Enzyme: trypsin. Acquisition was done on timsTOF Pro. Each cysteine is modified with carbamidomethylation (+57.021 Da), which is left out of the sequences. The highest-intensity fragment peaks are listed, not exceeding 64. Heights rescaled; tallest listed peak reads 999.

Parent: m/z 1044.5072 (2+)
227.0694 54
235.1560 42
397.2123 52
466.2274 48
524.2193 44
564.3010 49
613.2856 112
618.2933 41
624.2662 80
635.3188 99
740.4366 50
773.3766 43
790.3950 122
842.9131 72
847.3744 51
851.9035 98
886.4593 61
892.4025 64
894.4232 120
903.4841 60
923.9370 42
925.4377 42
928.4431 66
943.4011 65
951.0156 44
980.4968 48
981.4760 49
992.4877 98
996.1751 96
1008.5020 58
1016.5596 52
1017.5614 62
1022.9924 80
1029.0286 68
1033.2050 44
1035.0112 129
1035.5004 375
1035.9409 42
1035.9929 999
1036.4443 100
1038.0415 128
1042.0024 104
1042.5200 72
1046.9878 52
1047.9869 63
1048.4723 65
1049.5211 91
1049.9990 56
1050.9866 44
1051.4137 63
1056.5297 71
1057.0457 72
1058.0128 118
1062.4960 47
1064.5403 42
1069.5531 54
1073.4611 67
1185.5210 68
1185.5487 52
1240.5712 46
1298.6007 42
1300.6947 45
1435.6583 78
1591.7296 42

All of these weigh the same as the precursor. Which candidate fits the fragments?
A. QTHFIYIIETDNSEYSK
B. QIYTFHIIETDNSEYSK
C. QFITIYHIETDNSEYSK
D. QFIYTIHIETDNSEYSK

B, i.e. QIYTFHIIETDNSEYSK. The b and y ion matches total 8 for A, 10 for B, 6 for C and 7 for D.

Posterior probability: 0.99
Annotation:
| m/z | ion |
|---|---|
| 1035.9929 | precursor-NH3++ |
| 1035.5004 | precursor-H2O++ |
| 790.3950 | b6+ |
| 613.2856 | y5+ |
| 635.3188 | b5-H2O+ |
| 1435.6583 | y12+ |
| 1185.5210 | y10+ |
| 943.4011 | y8+ |
| 1017.5614 | b8+ isotope |
| 886.4593 | b7-NH3+ |
| 903.4841 | b7+ |
| 397.2123 | y3+ |
| 1016.5596 | b8+ |
| 564.3010 | b9-H2O++ |
| 773.3766 | b6-NH3+ |
| 923.9370 | y15++ |
| 1298.6007 | y11+ |